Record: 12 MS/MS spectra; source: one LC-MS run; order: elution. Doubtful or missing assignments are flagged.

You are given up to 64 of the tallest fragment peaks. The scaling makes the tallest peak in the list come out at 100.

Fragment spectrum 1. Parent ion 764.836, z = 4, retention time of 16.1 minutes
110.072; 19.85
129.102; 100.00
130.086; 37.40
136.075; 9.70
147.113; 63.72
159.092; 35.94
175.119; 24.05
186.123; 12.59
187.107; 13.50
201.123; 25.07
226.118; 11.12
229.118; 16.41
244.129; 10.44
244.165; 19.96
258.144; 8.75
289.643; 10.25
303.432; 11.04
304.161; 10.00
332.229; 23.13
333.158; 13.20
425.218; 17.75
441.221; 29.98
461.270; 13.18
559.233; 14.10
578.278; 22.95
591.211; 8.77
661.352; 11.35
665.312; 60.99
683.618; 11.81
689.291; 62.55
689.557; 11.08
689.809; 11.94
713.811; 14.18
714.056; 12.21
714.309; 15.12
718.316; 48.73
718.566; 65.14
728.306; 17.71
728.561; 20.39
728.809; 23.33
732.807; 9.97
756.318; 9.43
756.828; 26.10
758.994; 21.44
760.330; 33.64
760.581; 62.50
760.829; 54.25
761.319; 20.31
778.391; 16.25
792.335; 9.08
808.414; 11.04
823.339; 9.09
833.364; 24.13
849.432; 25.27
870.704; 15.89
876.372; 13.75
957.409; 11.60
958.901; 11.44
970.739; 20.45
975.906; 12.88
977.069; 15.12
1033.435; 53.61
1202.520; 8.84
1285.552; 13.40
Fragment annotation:
y1	175.12
y2	304.16
y3	441.22
y4	578.28
y4 2+	289.64
y5	665.31
y5 2+	333.16
y6	778.39
y7	849.43
y7 2+	425.22
y23 3+	957.41
y23 4+	718.32
precursor-H2O 4+	760.33
precursor-NH3 4+	760.58
immonium H	110.07
immonium W	159.09
y23 4+ isotope	718.57
precursor-NH3 4+ isotope	760.83
Shortlist:
1. EGTC[Cysteinyl]PEAPTDEC[Carbamidomethyl]KPVKWC[Carbamidomethyl]ALSHHER (prob. 30%)

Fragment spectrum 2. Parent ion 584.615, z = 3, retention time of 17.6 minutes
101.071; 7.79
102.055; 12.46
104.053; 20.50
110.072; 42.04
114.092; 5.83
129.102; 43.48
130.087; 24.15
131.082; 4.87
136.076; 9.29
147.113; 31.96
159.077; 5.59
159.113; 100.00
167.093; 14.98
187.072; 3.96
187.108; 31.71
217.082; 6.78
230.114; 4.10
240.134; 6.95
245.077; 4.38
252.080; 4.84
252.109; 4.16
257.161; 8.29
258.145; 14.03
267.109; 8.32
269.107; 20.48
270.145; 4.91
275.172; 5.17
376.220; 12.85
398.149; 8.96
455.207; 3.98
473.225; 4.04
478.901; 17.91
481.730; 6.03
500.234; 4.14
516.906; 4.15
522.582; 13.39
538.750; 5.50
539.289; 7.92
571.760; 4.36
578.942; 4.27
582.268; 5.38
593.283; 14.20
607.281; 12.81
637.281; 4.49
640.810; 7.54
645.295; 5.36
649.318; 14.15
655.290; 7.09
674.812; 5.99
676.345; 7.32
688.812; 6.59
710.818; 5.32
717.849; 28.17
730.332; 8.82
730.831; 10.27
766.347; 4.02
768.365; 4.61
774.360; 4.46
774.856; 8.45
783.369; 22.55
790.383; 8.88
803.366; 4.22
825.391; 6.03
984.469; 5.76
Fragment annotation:
y1	147.11
y2	275.17
y3	376.22
b11 2+	688.81
b13 2+	803.37
y1-H2O	129.10
y1-NH3	130.09
y2-H2O	257.16
y2-NH3	258.15
b12-H2O 2+	730.33
precursor-NH3 3+	578.94
immonium Q	101.07
immonium E	102.06
immonium H	110.07
b12-H2O 2+ isotope	730.83
Shortlist:
1. SHEC[Carbamidomethyl]KEC[Carbamidomethyl]GKIFTQK (prob. 15%)
2. LLDH[Carbamidomethyl]MQNTPGFMYK (prob. 5%)
3. [Carbamidomethyl]-LLDHMQNTPGFMYK (prob. 5%)

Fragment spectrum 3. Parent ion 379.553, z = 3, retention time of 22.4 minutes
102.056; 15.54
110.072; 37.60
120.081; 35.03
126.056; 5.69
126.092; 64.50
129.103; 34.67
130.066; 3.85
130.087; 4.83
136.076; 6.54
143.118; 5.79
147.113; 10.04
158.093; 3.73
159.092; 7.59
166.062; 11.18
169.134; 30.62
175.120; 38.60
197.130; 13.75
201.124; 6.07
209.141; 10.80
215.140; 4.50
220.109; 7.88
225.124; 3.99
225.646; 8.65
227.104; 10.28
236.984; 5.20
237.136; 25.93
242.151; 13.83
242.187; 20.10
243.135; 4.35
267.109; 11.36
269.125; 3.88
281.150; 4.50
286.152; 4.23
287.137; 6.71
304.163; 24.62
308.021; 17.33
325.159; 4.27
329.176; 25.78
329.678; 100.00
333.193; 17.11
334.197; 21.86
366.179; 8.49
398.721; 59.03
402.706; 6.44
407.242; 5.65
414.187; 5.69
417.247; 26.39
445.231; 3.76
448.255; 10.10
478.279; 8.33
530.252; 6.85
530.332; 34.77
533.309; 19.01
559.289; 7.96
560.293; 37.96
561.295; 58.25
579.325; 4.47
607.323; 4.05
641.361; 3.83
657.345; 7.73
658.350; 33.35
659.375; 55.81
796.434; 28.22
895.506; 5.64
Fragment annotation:
y1	175.12
y2	304.16
y3	417.25
y4	530.33
y5	659.38
y6	796.43
y6 2+	398.72
y7	895.51
y7 2+	448.26
y8 2+	533.31
b2	242.15
b4	478.28
b5	607.32
y1-NH3	158.09
y2-H2O	286.15
y2-NH3	287.14
y5-H2O	641.36
b2-NH3	225.12
a5	579.33
internal VHE	366.18
internal K[Acetyl]VH	407.24
immonium E	102.06
immonium H	110.07
immonium K(ac)-NH3	126.09
immonium K(ac)	143.12
Shortlist:
1. AK[Acetyl]VHELIER (prob. 90%)
Formula: C50H85N15O15; Backbone bonds with an ion: 8 of 8; Protein match: Apolipoprotein B-100 (APOB, P04114); Species: Homo sapiens; Order not shown by the fragments: none

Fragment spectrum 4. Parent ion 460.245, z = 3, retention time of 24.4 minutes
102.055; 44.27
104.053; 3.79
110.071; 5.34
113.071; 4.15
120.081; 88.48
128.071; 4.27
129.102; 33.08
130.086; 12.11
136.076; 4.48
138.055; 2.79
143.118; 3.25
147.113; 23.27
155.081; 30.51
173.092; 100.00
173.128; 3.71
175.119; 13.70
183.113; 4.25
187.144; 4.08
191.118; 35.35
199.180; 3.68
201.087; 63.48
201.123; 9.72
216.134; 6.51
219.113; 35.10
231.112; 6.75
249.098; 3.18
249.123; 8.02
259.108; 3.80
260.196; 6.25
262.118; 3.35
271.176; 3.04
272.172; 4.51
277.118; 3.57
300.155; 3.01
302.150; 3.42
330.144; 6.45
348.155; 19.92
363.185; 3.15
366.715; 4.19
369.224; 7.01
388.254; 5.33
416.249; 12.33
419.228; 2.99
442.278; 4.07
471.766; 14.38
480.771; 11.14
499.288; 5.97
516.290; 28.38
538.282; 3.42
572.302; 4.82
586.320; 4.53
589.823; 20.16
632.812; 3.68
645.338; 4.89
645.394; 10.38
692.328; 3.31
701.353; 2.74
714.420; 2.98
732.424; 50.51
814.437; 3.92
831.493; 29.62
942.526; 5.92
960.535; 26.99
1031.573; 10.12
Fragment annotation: nothing assigned
Shortlist: not identified

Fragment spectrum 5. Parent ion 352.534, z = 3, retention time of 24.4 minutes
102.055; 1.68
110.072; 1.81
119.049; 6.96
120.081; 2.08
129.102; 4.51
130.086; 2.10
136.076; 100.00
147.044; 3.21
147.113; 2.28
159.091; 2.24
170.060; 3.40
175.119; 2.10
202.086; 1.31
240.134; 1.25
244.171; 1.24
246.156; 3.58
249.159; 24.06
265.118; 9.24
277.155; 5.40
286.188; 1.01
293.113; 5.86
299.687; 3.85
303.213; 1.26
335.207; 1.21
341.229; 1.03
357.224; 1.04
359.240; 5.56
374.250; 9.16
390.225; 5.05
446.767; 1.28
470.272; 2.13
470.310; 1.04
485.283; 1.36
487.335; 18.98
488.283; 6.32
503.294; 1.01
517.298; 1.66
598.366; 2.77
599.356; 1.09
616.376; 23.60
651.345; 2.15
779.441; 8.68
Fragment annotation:
y1	175.12
y2	246.16
y3	359.24
y4	488.28
y5	651.35
y3-H2O	341.23
y4-H2O	470.27
internal YL-CO	249.16
internal YE-CO	265.12
internal YL	277.16
internal YE	293.11
immonium E	102.06
immonium Y	136.08
Shortlist:
1. KYLYEIAR (prob. 90%)
Formula: C50H78N12O13; Backbone bonds with an ion: 5 of 7; Order not shown by the fragments: K1-L3

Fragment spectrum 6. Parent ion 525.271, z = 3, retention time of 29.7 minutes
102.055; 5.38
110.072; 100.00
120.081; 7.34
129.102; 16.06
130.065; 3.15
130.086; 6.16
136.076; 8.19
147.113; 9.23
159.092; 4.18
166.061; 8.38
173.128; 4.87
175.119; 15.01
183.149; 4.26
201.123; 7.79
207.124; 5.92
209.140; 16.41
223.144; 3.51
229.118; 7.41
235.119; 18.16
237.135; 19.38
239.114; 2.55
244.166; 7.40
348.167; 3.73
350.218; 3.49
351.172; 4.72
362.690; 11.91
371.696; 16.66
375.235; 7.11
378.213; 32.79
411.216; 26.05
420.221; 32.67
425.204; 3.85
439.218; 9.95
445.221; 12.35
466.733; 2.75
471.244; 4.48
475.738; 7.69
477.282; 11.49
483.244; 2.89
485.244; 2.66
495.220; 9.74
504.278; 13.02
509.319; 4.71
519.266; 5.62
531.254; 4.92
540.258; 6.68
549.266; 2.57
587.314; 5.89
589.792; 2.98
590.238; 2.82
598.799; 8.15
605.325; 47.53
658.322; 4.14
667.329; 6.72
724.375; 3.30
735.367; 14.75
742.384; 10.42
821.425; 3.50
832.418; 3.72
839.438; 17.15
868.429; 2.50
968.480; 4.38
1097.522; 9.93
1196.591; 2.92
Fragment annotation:
y1	175.12
y3	375.24
y4	504.28
y5	605.33
y6	742.38
y6 2+	371.70
y7	839.44
y7 2+	420.22
y8	968.48
y9	1097.52
y9 2+	549.27
y10	1196.59
y10 2+	598.80
y11 2+	667.33
y11 3+	445.22
b3	378.21
b4	477.28
b6	735.37
b7	832.42
b8 2+	485.24
y5-H2O	587.31
y6-H2O	724.38
y6-H2O 2+	362.69
y7-H2O	821.43
y7-H2O 2+	411.22
y8-H2O 2+	475.74
y9-H2O 2+	540.26
y10-H2O 2+	589.79
y11-H2O 2+	658.32
b2-H2O	223.14
a3	350.22
precursor-H2O 3+	519.27
internal TV-CO	173.13
internal TV	201.12
internal PH-CO	207.12
internal VH-CO	209.14
internal VE	229.12
internal PH	235.12
internal VH	237.14
internal HT	239.11
internal HVEE	495.22
immonium E	102.06
immonium H	110.07
Shortlist:
1. [Formyl]-LVHVEEPHTETVR (prob. 90%)
Formula: C68H108N20O23; Backbone bonds with an ion: 10 of 12; Protein match: Alpha-2-macroglobulin (A2M, P01023); Species: Homo sapiens; Order not shown by the fragments: L1-V2, T11-V12

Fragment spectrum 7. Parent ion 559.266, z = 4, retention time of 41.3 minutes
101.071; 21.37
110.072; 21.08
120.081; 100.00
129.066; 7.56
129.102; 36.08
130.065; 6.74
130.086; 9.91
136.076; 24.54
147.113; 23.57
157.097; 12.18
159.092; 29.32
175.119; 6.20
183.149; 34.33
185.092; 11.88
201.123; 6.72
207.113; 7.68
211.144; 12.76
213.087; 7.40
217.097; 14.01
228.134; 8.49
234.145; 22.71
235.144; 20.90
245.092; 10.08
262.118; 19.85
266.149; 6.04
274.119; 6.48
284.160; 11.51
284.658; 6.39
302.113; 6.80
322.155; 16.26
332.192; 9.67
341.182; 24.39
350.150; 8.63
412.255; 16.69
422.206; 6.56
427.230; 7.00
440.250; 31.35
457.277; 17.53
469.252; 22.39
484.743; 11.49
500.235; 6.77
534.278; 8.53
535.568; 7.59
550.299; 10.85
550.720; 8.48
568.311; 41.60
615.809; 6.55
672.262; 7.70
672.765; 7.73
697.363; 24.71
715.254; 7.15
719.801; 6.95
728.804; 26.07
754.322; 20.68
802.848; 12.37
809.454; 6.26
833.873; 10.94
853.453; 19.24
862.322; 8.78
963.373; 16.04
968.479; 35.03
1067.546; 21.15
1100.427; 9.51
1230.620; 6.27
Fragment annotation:
y1	147.11
y2	234.15
y4	422.21
y6	715.25
y7	862.32
y8	963.37
y9	1100.43
y9 2+	550.72
y11 2+	672.26
y12 2+	728.80
y14 2+	833.87
b2	185.09
b3	284.16
b4	341.18
b5	440.25
b6	568.31
y1-H2O	129.10
y1-NH3	130.09
y12-H2O 2+	719.80
b3-H2O	266.15
b6-H2O	550.30
a2	157.10
a5	412.26
internal AG	129.07
internal PI-CO	183.15
internal PI	211.14
internal VQ	228.13
immonium Q	101.07
immonium H	110.07
immonium F	120.08
y11 2+ isotope	672.77
Shortlist:
1. SPVGVQPILNEHTFC[Cysteinyl]AGMSK (prob. 85%)
Formula: C95H152N26O30S3; Backbone bonds with an ion: 14 of 19; Protein match: Haptoglobin (HP, P00738); Species: Homo sapiens; Order not shown by the fragments: S1-P2, P7-I8, N10-E11, C15-A16, G17-M18

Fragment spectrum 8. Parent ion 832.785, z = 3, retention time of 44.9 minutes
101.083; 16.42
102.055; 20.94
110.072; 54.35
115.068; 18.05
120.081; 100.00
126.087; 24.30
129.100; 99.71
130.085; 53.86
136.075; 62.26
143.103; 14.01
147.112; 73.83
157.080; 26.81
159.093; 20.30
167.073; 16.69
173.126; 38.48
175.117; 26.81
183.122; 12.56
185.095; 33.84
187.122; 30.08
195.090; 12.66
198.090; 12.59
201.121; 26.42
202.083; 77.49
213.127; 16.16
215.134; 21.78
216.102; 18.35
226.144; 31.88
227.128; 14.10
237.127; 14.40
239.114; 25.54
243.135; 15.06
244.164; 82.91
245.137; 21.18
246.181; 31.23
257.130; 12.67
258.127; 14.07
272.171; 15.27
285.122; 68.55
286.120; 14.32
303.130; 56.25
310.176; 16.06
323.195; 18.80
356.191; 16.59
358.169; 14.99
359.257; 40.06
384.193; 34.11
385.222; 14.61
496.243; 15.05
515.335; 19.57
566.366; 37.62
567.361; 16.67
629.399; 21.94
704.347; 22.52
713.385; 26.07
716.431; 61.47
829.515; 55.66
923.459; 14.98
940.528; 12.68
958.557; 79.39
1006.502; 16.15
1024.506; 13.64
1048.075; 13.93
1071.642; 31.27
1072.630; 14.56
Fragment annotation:
y1	147.11
y2	246.18
y6	629.40
y7	716.43
y8	829.52
y9	958.56
y10	1071.64
y19 2+	1048.08
b2	202.08
b3	303.13
y1-NH3	130.09
b3-H2O	285.12
b13-H2O 2+	704.35
immonium E	102.06
immonium H	110.07
Shortlist:
1. SNTVASLHTEK[Acetyl]NTLELSNGVIVK (prob. 35%)

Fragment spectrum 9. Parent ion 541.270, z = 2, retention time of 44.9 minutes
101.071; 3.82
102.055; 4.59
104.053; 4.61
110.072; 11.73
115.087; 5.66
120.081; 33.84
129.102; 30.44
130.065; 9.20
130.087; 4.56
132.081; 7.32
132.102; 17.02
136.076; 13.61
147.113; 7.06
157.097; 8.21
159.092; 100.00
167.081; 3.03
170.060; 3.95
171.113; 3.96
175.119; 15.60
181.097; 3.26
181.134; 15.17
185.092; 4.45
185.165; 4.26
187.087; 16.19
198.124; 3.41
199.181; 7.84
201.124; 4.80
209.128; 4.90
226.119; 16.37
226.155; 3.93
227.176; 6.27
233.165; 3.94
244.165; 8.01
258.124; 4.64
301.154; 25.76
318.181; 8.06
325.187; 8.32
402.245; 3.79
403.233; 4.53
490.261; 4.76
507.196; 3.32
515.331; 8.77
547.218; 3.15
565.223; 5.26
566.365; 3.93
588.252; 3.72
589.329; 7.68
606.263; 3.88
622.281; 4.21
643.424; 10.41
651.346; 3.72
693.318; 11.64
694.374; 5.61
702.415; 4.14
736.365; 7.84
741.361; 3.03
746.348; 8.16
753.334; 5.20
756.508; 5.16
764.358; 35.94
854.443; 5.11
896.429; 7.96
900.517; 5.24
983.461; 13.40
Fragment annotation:
y1	132.10
y2	318.18
b6	622.28
b7	693.32
b8	764.36
b8-H2O	746.35
a8	736.37
immonium Y	136.08
immonium W	159.09
Shortlist:
1. KADGSYAAWL (prob. 75%)

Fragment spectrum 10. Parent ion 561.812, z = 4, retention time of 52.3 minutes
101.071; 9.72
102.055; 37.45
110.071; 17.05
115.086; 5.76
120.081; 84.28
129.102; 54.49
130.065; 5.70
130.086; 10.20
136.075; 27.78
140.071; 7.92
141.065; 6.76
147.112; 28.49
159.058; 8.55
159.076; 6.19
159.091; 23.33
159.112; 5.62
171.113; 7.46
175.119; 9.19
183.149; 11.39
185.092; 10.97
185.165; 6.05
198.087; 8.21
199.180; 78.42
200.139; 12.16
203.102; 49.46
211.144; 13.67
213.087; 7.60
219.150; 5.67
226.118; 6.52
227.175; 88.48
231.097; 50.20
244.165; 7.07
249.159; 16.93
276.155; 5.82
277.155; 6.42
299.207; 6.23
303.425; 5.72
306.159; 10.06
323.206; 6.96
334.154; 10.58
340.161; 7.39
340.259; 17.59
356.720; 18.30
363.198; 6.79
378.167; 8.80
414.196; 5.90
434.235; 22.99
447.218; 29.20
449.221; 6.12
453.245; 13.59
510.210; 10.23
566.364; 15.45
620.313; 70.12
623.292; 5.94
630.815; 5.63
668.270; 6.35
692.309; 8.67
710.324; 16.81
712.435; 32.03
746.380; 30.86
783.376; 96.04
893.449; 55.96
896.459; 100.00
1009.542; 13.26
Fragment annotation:
y1	147.11
y4 2+	244.17
y6	712.44
y6 2+	356.72
b2	200.14
b3	299.21
y1-H2O	129.10
y1-NH3	130.09
immonium Q	101.07
immonium E	102.06
immonium F	120.08
Shortlist:
1. AKVFDEFKPLVEEPQNLIK (prob. 70%)

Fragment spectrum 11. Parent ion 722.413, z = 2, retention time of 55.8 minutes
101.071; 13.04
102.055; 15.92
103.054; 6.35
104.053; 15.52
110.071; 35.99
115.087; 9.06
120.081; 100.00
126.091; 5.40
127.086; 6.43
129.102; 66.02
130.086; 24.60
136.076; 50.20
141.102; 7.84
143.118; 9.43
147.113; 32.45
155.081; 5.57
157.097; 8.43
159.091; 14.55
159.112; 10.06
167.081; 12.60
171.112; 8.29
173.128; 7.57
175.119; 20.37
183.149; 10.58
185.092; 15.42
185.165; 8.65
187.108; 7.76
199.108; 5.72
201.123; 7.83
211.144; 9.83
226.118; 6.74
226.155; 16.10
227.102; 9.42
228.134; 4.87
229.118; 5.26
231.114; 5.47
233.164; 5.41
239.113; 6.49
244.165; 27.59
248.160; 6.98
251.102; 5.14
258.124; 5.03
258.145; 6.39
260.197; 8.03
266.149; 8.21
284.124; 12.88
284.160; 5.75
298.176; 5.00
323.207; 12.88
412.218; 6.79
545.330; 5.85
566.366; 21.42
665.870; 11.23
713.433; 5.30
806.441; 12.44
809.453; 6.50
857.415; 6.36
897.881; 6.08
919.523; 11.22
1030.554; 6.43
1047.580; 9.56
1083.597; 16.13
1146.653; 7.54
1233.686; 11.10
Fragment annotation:
y1	147.11
y2	260.20
y4	545.33
y6	806.44
y7	919.52
y8	1047.58
y9	1146.65
y10	1233.69
y11 2+	665.87
b2	211.14
b3	298.18
y1-H2O	129.10
y1-NH3	130.09
y8-NH3	1030.55
a2	183.15
internal PSV-H2O	266.15
internal PSV	284.16
internal PSVQ	412.22
immonium Q	101.07
immonium F	120.08
immonium K(ac)-NH3	126.09
immonium K(ac)	143.12
Shortlist:
1. IPSVQINFK[Acetyl]DLK (prob. 90%)
Formula: C67H110N16O19; Backbone bonds with an ion: 9 of 11; Protein match: Apolipoprotein B-100 (APOB, P04114); Species: Homo sapiens; Order not shown by the fragments: N7-F8, K9-D10

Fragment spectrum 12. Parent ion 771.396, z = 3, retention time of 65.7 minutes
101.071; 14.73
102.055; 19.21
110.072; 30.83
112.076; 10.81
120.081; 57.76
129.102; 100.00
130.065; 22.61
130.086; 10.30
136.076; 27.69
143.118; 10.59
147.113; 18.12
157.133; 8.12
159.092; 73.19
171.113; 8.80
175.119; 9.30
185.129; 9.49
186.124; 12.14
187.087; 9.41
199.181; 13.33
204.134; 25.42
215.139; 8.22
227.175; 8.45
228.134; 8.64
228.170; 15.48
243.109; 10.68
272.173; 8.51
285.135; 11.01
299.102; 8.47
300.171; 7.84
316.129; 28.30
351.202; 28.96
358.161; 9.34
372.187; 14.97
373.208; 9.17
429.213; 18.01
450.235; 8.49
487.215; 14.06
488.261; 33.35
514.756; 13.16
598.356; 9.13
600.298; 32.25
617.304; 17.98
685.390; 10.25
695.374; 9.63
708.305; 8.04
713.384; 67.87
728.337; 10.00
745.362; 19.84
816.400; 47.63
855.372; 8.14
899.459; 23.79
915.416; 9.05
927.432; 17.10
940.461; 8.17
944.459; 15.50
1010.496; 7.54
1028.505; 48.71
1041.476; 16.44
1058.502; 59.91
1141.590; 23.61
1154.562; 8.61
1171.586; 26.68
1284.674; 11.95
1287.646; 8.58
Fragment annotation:
y1	147.11
y2	204.13
y3	351.20
y4	488.26
y5	617.30
y6	745.36
y7	816.40
y8	944.46
y9	1058.50
y10	1171.59
y11	1284.67
b4	372.19
b5	487.22
b6	600.30
b7	713.38
b8	899.46
b8 2+	450.24
b9	1028.51
b9 2+	514.76
b10	1141.59
y1-H2O	129.10
y1-NH3	130.09
y2-H2O	186.12
y6-NH3	728.34
y8-NH3	927.43
y9-NH3	1041.48
y10-NH3	1154.56
b7-H2O	695.37
b9-H2O	1010.50
a7	685.39
internal LI-CO	199.18
internal LI	227.18
internal LN	228.13
internal NQ	243.11
internal HF	285.14
internal IW	300.17
internal WE	316.13
internal EDL	358.16
internal IWE	429.21
immonium Q	101.07
immonium E	102.06
immonium H	110.07
immonium F	120.08
immonium W	159.09
Shortlist:
1. GGKEDLIWELLNQAQEHFGK (prob. 99%)
Formula: C104H158N28O32; Backbone bonds with an ion: 16 of 19; Protein match: Serotransferrin (TF, P02787); Species: Homo sapiens; Termini: one end was not made by the enzyme; Order not shown by the fragments: G1-E4

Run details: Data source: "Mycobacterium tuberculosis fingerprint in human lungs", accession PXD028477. The study's record names Homo sapiens and Mycobacterium tuberculosis H37Rv. Proof-of-concept study testing whether pulmonary tuberculosis can be diagnosed from exhaled breath condensate (EBC) by detecting Mycobacterium tuberculosis lipids, lipoarabinomannan and proteins. Label-free proteomics compared individual EBCs from smear-positive adult TB patients and culture- or smear-positive children with healthy adults, healthy children and adults with bacterial pneumonia, and followed some children during anti-TB treatment. Proteolytic enzyme: trypsin. Which instrument? Q Exactive HF-X.